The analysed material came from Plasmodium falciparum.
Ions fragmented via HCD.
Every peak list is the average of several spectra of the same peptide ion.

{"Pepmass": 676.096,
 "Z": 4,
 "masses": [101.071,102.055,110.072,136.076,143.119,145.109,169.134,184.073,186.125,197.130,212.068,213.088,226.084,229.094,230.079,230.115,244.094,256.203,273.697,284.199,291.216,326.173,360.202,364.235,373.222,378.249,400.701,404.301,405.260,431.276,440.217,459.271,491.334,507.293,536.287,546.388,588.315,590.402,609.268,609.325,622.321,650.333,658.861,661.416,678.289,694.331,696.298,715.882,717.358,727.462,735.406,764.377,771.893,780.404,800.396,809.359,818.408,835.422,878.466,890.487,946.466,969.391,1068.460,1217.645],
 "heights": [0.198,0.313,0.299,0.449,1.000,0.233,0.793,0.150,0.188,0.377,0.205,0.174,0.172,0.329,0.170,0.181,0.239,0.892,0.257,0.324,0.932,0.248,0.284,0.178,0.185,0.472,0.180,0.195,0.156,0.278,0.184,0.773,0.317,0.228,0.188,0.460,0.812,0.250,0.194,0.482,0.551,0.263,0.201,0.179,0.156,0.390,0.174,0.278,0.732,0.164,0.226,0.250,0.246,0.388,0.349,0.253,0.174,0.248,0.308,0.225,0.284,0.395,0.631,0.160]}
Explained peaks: 291.216 -> y1 +K[+144.1021], 546.388 -> y3 +VR, 273.697 -> y3(2+), 661.416 -> y4 +D, 890.487 -> y6 +ND, 1217.645 -> y9 +NNV, 609.325 -> y9(2+), 658.861 -> y10(2+) +V, 715.882 -> y11(2+) +N, 780.404 -> y12(2+) +E, 878.466 -> y14(2+) +PV, 360.202 -> b2 +[+144.1021]-TN, 459.271 -> b3 +V, 588.315 -> b4 +E, 717.358 -> b5 +E, 818.408 -> b6 +T, 946.466 -> b7 +Q, 771.893 -> y12-17(2+), 800.396 -> b6-18, 431.276 -> a3, 326.173 -> internal PVE, 440.217 -> internal PVEN, 101.071 -> Imm-Q, 102.055 -> Imm-E, 145.109 -> whole tag
Likeliest peptide: [+144.1021]-TNVEETQPVENVNNVNDDVRK[+144.1021] [very strong]
Modified residues: an iTRAQ 4-plex tag on the N-terminus and an iTRAQ 4-plex tag on K21
Formula: C106[13C]6H185N33[15N]2O42
Share of listed intensity explained: 42%
Residues whose order the peaks leave open: T1-N2, P8-V9, N13-V15, N16-D17, V19-R20